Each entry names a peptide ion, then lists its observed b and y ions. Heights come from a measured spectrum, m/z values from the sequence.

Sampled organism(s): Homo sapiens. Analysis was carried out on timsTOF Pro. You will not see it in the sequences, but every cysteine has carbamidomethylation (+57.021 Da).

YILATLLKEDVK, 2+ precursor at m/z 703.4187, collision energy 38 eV
246.181;58 y2+ / 277.155;58 b2+ / 361.208;24 y3+ / 390.239;91 b3+ / 490.251;48 y4+ / 562.324;79 b5+ / 618.346;81 y5+ / 731.430;46 y6+ / 844.514;100 y7+ / 945.562;44 y8+ /
1016.599;70 y9+ / 1045.629;56 b9+ / 1129.683;34 y10+ / 1160.656;29 b10+

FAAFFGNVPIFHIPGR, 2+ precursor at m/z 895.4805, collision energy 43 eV
219.113;27 b2+ / 232.140;60 y2+ / 290.150;42 b3+ / 329.193;100 y3+ / 437.218;49 b4+ / 442.277;63 y4+ / 579.336;68 y5+ / 584.287;42 b5+ / 641.308;22 b6+ / 726.405;50 y6+ /
755.351;49 b7+ / 839.489;11 y7+ / 854.420;30 b8+ / 936.541;98 y8+ / 951.472;95 b9+ / 1035.610;86 y9+ / 1064.556;40 b10+ / 1149.653;60 y10+ / 1206.674;56 y11+ / 1348.684;24 b12+ /
1353.743;11 y12+ / 1461.768;11 b13+

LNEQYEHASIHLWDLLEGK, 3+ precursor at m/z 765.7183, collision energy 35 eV
204.134;43 y2+ / 228.134;34 b2+ / 333.177;38 y3+ / 357.177;100 b3+ / 446.261;42 y4+ / 485.235;86 b4+ / 536.738;37 b9++ / 555.801;93 y9++ / 559.345;48 y5+ / 612.343;44 y10++ /
648.299;71 b5+ / 655.859;29 y11++ / 661.810;83 b11++ / 674.372;74 y6+ / 691.377;35 y12++ / 718.352;64 b12++ / 759.907;65 y13++ / 777.341;34 b6+ / 811.392;43 b13++ / 824.428;73 y14++ /
860.451;52 y7+ / 868.905;43 b14++ / 905.960;32 y15++ / 914.400;32 b7+ / 925.447;54 b15++ / 969.989;46 y16++ / 973.535;31 y8+ / 981.989;41 b16++ / 985.437;7 b8+ / 1034.510;61 y17++ /
1046.510;75 b17++ / 1072.469;29 b9+ / 1075.021;18 b18++ / 1091.532;74 y18++ / 1110.594;38 y9+ / 1185.553;27 b10+

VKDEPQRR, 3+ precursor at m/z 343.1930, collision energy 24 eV
230.143;4 y3++ / 278.669;30 y4++ / 285.150;38 b5++ / 331.220;23 y2+ / 343.191;100 y5++ / 343.198;40 b3+ / 400.704;54 y6++ / 459.279;18 y3+ / 464.752;42 y7++ / 472.240;19 b4+ /
556.331;11 y4+ / 685.374;4 y5+ / 800.401;10 y6+

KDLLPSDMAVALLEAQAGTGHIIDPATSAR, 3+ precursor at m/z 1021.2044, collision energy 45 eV
244.129;82 b2+ / 357.213;52 b3+ / 434.236;69 y4+ / 470.297;91 b4+ / 472.264;31 y9++ / 535.781;60 b10++ / 540.793;21 y10++ / 567.350;19 b5+ / 569.304;17 y11++ / 602.326;100 y6+ /
619.828;54 y12++ / 627.842;45 b12++ / 648.339;38 y13++ / 654.382;30 b6+ / 683.857;17 y14++ / 684.384;59 b13++ / 717.353;26 y7+ / 747.887;53 y15++ / 769.409;8 b7+ / 783.405;56 y16++ /
830.437;9 y8+ / 847.926;48 y17++ / 883.971;76 b17++ / 900.450;45 b8+ / 904.469;25 y18++ / 943.521;20 y9+ / 991.517;57 b20++ / 996.529;20 y20++ / 1046.063;32 y21++ / 1060.046;62 b21++ /
1070.555;45 b10+ / 1080.580;24 y10+ / 1081.582;34 y22++ / 1116.588;20 b22++ / 1137.601;17 y11+ / 1147.102;37 y23++ / 1173.130;22 b23++ / 1230.644;18 b24++ / 1238.649;16 y12+ / 1254.676;8 b12+ /
1295.670;8 y13+ / 1296.658;45 y26++ / 1353.200;18 y27++ / 1467.255;27 y29++

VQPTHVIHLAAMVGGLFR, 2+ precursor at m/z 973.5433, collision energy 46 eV
228.134;68 b2+ / 322.187;100 y2+ / 325.187;58 b3+ / 426.235;29 b4+ / 435.271;14 y3+ / 492.293;87 y4+ / 549.314;66 y5+ / 563.294;29 b5+ / 648.383;79 y6+ / 662.362;88 b6+ /
775.446;73 b7+ / 779.423;53 y7+ / 850.460;16 y8+ / 912.505;57 b8+ / 921.497;14 y9+ / 1025.589;14 b9+ / 1034.582;95 y10+ / 1167.663;29 b11+ / 1171.641;58 y11+ / 1284.724;14 y12+ /
1621.900;13 y15+

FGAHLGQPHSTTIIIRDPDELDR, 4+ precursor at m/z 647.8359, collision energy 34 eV
205.097;10 b2+ / 290.146;11 y2+ / 356.182;20 b7++ / 403.230;30 y3+ / 404.709;18 b8++ / 413.193;35 b4+ / 473.238;39 b9++ / 508.244;24 y8++ / 516.754;27 b10++ / 526.277;32 b5+ /
532.273;47 y4+ / 564.786;10 y9++ / 583.299;15 b6+ / 621.328;45 y10++ / 647.299;16 y5+ / 677.870;18 y11++ / 711.357;59 b7+ / 728.394;29 y12++ / 730.886;10 b14++ / 744.352;92 y6+ /
778.918;42 y13++ / 808.410;20 b8+ / 822.434;100 y14++ / 859.379;17 y7+ / 890.963;38 y15++ / 939.489;22 y16++ / 1029.032;14 b19++ / 1032.029;30 y18++ / 1032.501;15 b10+ / 1088.572;16 y19++

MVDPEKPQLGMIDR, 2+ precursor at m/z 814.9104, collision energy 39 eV
231.116;39 b2+ / 346.143;21 b3+ / 403.230;38 y3+ / 572.238;24 b5+ / 591.292;64 y5+ / 700.333;54 b6+ / 929.487;100 y8+ / 1057.582;42 y9+ / 1283.678;52 y11+ / 1339.675;21 b12+ /
1398.705;35 y12+

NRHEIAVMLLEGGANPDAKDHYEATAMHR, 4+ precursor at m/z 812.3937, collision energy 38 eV
312.178;22 y2+ / 325.672;40 b5++ / 361.191;43 b6++ / 410.725;100 b7++ / 476.245;56 b8++ / 532.787;50 b9++ / 537.253;41 b4+ / 558.256;48 y9++ / 589.329;36 b10++ / 650.337;7 b5+ /
653.850;33 b11++ / 686.340;28 y6+ / 710.872;16 b13++ / 721.374;53 b6+ / 803.412;54 b15++ / 820.442;46 b7+ / 821.376;35 y14++ / 878.397;45 y15++ / 913.916;30 y16++ / 951.483;45 b8+ /
970.937;54 y18++ / 1035.458;24 y19++ / 1064.567;18 b9+ / 1092.000;30 y20++ / 1115.505;7 y9+ / 1148.542;49 y21++ / 1177.651;24 b10+ / 1306.694;24 b11+ / 1316.632;18 b24++ / 1358.627;7 y11+

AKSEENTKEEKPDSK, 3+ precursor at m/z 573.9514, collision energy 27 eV
234.145;20 y2+ / 349.172;20 y3+ / 416.214;28 b4+ / 446.225;39 y4+ / 531.277;57 y9++ / 545.257;7 b5+ / 573.767;51 b10++ / 637.815;54 b11++ / 652.820;26 y11++ / 703.362;34 y6+ /
717.341;38 y12++ / 743.855;26 b13++ / 760.347;16 b7+ / 760.857;100 y13++ / 824.905;7 y14++ / 832.405;46 y7+ / 960.500;17 y8+ / 1175.590;14 y10+